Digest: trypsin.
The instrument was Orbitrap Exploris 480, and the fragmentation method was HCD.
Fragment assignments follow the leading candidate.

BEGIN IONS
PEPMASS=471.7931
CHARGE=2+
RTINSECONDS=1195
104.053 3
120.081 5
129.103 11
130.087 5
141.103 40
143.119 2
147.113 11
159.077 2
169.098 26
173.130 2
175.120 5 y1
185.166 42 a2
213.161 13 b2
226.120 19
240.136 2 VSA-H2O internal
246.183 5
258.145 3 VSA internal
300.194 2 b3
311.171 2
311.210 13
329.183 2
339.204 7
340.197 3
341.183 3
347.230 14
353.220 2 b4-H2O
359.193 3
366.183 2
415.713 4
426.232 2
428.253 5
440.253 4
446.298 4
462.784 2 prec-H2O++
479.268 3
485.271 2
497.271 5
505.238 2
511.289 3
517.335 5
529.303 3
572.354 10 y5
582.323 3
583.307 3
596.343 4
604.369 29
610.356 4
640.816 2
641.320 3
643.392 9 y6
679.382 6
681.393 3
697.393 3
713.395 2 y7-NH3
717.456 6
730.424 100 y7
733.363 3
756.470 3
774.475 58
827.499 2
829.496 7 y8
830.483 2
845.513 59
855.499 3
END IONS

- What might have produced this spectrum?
  LVSAVNLAR
Confidence: firm

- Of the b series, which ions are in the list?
  b2 and b3.

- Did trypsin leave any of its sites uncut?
  No, none.

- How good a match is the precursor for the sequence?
  The expected m/z is 471.7902, making the error +6.2 ppm.